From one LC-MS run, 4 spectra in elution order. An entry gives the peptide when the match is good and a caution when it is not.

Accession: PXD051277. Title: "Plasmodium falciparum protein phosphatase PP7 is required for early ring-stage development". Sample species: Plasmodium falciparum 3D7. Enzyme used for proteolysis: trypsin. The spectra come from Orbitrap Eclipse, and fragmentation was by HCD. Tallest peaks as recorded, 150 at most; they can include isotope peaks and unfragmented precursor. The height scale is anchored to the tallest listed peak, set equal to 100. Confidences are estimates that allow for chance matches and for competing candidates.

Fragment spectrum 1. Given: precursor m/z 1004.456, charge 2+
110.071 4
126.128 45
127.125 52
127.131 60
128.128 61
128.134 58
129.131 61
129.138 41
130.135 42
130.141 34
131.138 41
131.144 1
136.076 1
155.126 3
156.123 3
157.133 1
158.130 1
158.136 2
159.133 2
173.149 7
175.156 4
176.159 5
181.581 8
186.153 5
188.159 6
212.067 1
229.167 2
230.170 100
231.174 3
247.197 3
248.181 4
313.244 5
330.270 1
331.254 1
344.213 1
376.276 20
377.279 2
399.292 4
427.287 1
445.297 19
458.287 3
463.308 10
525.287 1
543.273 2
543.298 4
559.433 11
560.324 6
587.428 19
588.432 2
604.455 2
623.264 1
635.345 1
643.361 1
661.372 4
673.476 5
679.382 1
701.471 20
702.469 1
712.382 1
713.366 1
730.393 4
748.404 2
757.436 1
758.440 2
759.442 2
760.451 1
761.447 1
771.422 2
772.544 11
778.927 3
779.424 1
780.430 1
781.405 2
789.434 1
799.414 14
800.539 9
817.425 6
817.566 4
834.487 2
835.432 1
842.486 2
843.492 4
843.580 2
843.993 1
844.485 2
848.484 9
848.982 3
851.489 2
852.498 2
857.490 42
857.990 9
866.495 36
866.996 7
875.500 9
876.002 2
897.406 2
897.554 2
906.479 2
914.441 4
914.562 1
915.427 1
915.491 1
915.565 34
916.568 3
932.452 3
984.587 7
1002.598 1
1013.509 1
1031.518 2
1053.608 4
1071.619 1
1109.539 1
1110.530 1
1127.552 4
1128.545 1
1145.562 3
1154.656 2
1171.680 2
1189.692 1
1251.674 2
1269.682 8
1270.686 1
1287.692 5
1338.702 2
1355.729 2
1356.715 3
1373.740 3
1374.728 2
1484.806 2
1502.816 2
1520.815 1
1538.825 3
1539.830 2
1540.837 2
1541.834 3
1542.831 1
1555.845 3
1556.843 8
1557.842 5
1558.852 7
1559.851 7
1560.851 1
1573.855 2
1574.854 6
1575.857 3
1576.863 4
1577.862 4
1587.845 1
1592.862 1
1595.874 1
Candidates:
* [TMT6plex]-K[TMT6plex]NVDSS[Phospho]T[Phospho]DS[Phospho]K[TMT6plex] 45%
* [TMT6plex]-K[TMT6plex]NVDS[Phospho]S[Phospho]TDS[Phospho]K[TMT6plex] 35%
* [TMT6plex]-K[TMT6plex]NVDS[Phospho]ST[Phospho]DS[Phospho]K[TMT6plex] 15%
Positional isomers that this scan does not fully resolve.
Protein's organism: Plasmodium falciparum
Interpreted peaks under the best match: {"126.13": "reporter ion", "127.13": "reporter ion", "127.13": "reporter ion", "128.13": "reporter ion", "128.13": "reporter ion", "129.13": "reporter ion", "129.14": "reporter ion", "130.14": "reporter ion", "130.14": "reporter ion", "131.14": "reporter ion", "131.14": "reporter ion", "230.17": "intact tag", "231.17": "intact tag isotope", "376.28": "y1", "377.28": "y1 isotope", "445.30": "y2-H3PO4", "543.27": "y2", "559.43": "a1", "560.32": "y3-H3PO4", "587.43": "b1", "588.43": "b1 isotope", "673.48": "a2", "701.47": "b2", "702.47": "b2 isotope", "772.54": "a3", "800.54": "b3", "897.55": "b4-H2O", "915.57": "b4", "916.57": "b4 isotope", "984.59": "b5-H2O", "1002.60": "b5", "1071.62": "b6-H3PO4"}

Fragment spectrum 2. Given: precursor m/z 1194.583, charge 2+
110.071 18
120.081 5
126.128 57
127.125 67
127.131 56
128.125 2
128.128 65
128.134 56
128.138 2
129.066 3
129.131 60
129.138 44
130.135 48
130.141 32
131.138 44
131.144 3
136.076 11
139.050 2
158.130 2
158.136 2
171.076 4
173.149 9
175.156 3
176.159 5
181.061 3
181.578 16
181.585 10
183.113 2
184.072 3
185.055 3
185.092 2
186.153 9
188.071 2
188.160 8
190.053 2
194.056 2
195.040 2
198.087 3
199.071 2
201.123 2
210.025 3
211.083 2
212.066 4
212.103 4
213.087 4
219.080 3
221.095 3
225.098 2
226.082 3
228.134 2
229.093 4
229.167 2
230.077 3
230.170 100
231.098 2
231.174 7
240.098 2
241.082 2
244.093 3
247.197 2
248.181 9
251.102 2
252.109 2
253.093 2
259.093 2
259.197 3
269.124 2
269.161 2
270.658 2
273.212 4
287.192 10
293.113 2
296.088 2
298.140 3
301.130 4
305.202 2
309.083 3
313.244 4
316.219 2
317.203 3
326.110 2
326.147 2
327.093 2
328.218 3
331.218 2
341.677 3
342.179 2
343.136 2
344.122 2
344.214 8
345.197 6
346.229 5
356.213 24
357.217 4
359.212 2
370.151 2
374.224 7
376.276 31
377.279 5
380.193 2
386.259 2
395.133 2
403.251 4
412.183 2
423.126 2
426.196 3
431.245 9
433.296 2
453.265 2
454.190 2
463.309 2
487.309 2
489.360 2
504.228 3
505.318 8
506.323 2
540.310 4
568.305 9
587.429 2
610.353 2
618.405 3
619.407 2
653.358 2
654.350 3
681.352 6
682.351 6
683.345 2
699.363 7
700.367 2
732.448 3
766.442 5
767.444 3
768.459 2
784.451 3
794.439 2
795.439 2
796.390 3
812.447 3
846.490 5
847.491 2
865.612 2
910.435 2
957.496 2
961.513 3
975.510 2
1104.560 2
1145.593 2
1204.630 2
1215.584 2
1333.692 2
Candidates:
* [TMT6plex]-GS[Phospho]PNNIYEELDNNLEK[TMT6plex] picked at isotope +1 60%
* [TMT6plex]-GSPNNIY[Phospho]EELDNNLEK[TMT6plex] picked at isotope +1 40%
Positional isomers that this scan does not fully resolve.
Protein's organism: Plasmodium falciparum
Interpreted peaks under the best match: {"126.13": "reporter ion", "127.13": "reporter ion", "127.13": "reporter ion", "128.13": "reporter ion", "128.13": "reporter ion", "128.13": "reporter ion", "128.14": "reporter ion", "129.13": "reporter ion", "129.14": "reporter ion", "130.14": "reporter ion", "130.14": "reporter ion", "131.14": "reporter ion", "131.14": "reporter ion", "136.08": "imm. Y", "230.17": "intact tag", "231.17": "intact tag isotope", "259.20": "a1", "287.19": "b1", "326.15": "internal PNN", "342.18": "internal NNI", "344.12": "internal DNN", "356.21": "b2-H3PO4", "357.22": "b2-H3PO4 isotope", "376.28": "y1", "377.28": "y1 isotope", "426.20": "a2", "453.27": "b3-H3PO4", "454.19": "b2", "487.31": "y2-H2O", "505.32": "y2", "506.32": "y2 isotope", "618.41": "y3", "619.41": "y3 isotope", "681.35": "b5-H3PO4", "682.35": "b5-H3PO4 isotope", "732.45": "y4", "794.44": "b6-H3PO4", "795.44": "b6-H3PO4 isotope", "846.49": "y5", "847.49": "y5 isotope", "957.50": "b7-H3PO4", "961.51": "y6", "1215.58": "b9-H3PO4"}

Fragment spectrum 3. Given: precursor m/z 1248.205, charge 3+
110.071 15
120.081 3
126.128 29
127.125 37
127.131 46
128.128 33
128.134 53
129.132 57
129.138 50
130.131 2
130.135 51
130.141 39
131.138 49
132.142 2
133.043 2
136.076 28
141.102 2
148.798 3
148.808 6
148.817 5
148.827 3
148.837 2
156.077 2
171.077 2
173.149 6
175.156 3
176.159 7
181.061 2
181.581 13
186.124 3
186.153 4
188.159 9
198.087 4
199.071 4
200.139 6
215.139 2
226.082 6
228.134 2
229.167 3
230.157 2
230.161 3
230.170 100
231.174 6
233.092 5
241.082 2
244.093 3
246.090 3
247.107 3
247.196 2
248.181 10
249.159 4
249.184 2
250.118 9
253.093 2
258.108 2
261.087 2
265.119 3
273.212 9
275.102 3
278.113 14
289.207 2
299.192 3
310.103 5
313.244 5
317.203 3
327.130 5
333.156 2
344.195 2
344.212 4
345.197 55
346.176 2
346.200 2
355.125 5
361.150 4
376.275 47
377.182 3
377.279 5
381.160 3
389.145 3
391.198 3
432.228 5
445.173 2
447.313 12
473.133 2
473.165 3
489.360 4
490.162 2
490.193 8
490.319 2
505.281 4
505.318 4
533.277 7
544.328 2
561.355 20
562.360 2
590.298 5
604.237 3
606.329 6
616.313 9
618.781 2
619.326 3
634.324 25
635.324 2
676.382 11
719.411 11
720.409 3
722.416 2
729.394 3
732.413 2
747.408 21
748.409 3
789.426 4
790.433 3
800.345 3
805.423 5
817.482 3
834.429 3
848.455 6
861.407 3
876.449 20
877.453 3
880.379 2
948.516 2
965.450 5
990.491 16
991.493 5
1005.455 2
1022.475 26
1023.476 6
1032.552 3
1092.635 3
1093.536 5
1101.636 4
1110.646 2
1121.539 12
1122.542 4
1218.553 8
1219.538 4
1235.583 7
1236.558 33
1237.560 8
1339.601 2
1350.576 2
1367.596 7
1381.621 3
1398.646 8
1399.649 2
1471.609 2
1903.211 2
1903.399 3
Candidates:
* [TMT6plex]-N[Deamidated]STTIENMDMY[Phospho]SQEYNIYNVGC[Carbamidomethyl]EDNAK[TMT6plex] 90%
Protein's organism: Plasmodium falciparum
Interpreted peaks: {"126.13": "reporter ion", "127.13": "reporter ion", "127.13": "reporter ion", "128.13": "reporter ion", "128.13": "reporter ion", "129.13": "reporter ion", "129.14": "reporter ion", "130.13": "reporter ion", "130.14": "reporter ion", "130.14": "reporter ion", "131.14": "reporter ion", "132.14": "reporter ion isotope", "133.04": "imm. C(cam)", "136.08": "imm. Y", "200.14": "internal NI-CO", "215.14": "internal TI", "226.08": "internal EN-H2O", "228.13": "internal NI", "230.17": "intact tag", "231.17": "intact tag isotope", "244.09": "internal EN", "246.09": "internal NM", "250.12": "internal YN-CO", "258.11": "internal QE", "278.11": "internal YN", "317.20": "a1", "345.20": "b1", "346.20": "b1 isotope", "376.28": "y1", "377.18": "internal YNV", "377.28": "y1 isotope", "391.20": "internal YNI", "432.23": "b2", "447.31": "y2", "490.16": "internal ENMD", "505.28": "a3", "533.28": "b3", "544.33": "y3-NH3", "561.36": "y3", "562.36": "y3 isotope", "606.33": "a4", "616.31": "b4-H2O", "634.32": "b4", "635.32": "b4 isotope", "676.38": "y4", "719.41": "a5", "720.41": "a5 isotope", "729.39": "b5-H2O", "747.41": "b5", "748.41": "b5 isotope", "805.42": "y5", "848.46": "a6", "876.45": "b6", "877.45": "b6 isotope", "965.45": "y6", "990.49": "b7", "991.49": "b7 isotope", "1005.46": "y7-NH3", "1022.48": "y7", "1023.48": "y7 isotope", "1093.54": "a8", "1121.54": "b8", "1122.54": "b8 isotope", "1218.55": "b9-H2O", "1219.54": "b9-NH3", "1235.58": "y9", "1236.56": "b9", "1237.56": "b9 isotope", "1339.60": "a10", "1350.58": "b10-NH3", "1367.60": "b10", "1381.62": "y10-NH3", "1398.65": "y10", "1399.65": "y10 isotope"}

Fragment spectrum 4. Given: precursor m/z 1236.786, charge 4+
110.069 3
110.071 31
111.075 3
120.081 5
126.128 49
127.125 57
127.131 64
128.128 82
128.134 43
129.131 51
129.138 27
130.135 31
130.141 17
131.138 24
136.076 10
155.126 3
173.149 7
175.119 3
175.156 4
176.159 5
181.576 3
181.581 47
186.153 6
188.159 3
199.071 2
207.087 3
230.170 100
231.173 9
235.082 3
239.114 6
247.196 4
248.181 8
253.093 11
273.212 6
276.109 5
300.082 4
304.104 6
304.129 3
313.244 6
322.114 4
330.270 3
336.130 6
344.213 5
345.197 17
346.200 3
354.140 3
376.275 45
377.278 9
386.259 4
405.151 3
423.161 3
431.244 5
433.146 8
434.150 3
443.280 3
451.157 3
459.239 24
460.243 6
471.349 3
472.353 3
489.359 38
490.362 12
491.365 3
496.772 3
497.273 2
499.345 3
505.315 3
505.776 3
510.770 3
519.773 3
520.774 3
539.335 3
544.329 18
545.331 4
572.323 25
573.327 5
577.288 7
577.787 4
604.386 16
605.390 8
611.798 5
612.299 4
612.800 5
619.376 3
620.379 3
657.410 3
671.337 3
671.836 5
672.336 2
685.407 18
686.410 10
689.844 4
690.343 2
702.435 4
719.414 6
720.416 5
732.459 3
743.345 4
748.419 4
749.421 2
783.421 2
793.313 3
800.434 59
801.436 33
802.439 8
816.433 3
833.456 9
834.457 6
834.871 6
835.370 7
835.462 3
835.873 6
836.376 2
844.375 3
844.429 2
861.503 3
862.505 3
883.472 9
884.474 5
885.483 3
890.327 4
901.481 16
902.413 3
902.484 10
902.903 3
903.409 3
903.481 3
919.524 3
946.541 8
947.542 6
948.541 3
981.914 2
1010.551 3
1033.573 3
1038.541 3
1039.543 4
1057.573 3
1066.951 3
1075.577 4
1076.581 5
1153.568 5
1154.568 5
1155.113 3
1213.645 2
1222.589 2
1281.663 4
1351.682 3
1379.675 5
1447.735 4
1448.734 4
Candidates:
* [TMT6plex]-DNLLDTHDS[Phospho]FDS[Phospho]DYENGLENFK[TMT6plex]LPS[Phospho]S[Phospho]HELNDDIK[TMT6plex] 35%
* [TMT6plex]-DNLLDTHDS[Phospho]FDS[Phospho]DY[Phospho]ENGLENFK[TMT6plex]LPSS[Phospho]HELNDDIK[TMT6plex] 25%
* [TMT6plex]-DNLLDTHDS[Phospho]FDSDY[Phospho]ENGLENFK[TMT6plex]LPS[Phospho]S[Phospho]HELNDDIK[TMT6plex] 20%
* [TMT6plex]-DNLLDTHDS[Phospho]FDS[Phospho]DY[Phospho]ENGLENFK[TMT6plex]LPS[Phospho]SHELNDDIK[TMT6plex] 15%
Positional isomers that this scan does not fully resolve.
Protein's organism: Plasmodium falciparum
Interpreted peaks under the best match: {"110.07": "imm. H", "111.08": "imm. H isotope", "120.08": "imm. F", "126.13": "reporter ion", "127.13": "reporter ion", "127.13": "reporter ion", "128.13": "reporter ion", "128.13": "reporter ion", "129.13": "reporter ion", "129.14": "reporter ion", "130.14": "reporter ion", "130.14": "reporter ion", "131.14": "reporter ion", "136.08": "imm. Y", "230.17": "intact tag", "231.17": "intact tag isotope", "239.11": "internal TH", "253.09": "internal HD", "336.13": "internal DTH-H2O", "345.20": "b1", "346.20": "b1 isotope", "354.14": "internal DTH", "376.28": "y1", "377.28": "y1 isotope", "431.24": "a2", "459.24": "b2", "460.24": "b2 isotope", "471.35": "y2-H2O", "489.36": "y2", "490.36": "y2 isotope", "491.37": "y2 2nd isotope", "510.77": "b7-H2O++", "519.77": "b7++", "544.33": "a3", "545.33": "a3 isotope", "572.32": "b3", "573.33": "b3 isotope", "577.29": "b8++", "577.79": "b8++ isotope", "604.39": "y3", "605.39": "y3 isotope", "611.80": "b9-H3PO4++", "612.30": "b9-H3PO4++ isotope", "612.80": "b9-H3PO4++ 2nd isotope", "619.38": "internal NFK[TMT6plex]", "657.41": "a4", "685.41": "b4", "686.41": "b4 isotope", "719.41": "y4", "720.42": "y4 isotope", "732.46": "internal NFK[TMT6plex]L", "748.42": "internal ENFK[TMT6plex]", "749.42": "internal ENFK[TMT6plex] isotope", "800.43": "b5", "801.44": "b5 isotope", "802.44": "b5 2nd isotope", "816.43": "y5-NH3", "833.46": "y5", "834.46": "y5 isotope", "835.46": "y5 2nd isotope", "883.47": "b6-H2O", "884.47": "b6-H2O isotope", "885.48": "b6-H2O 2nd isotope", "901.48": "b6", "902.48": "b6 isotope", "903.48": "b6 2nd isotope", "946.54": "y6", "947.54": "y6 isotope", "948.54": "y6 2nd isotope", "1010.55": "a7", "1038.54": "b7", "1039.54": "b7 isotope", "1057.57": "y7-H2O", "1075.58": "y7", "1076.58": "y7 isotope", "1153.57": "b8", "1154.57": "b8 isotope", "1222.59": "b9-H3PO4", "1281.66": "y9-H3PO4"}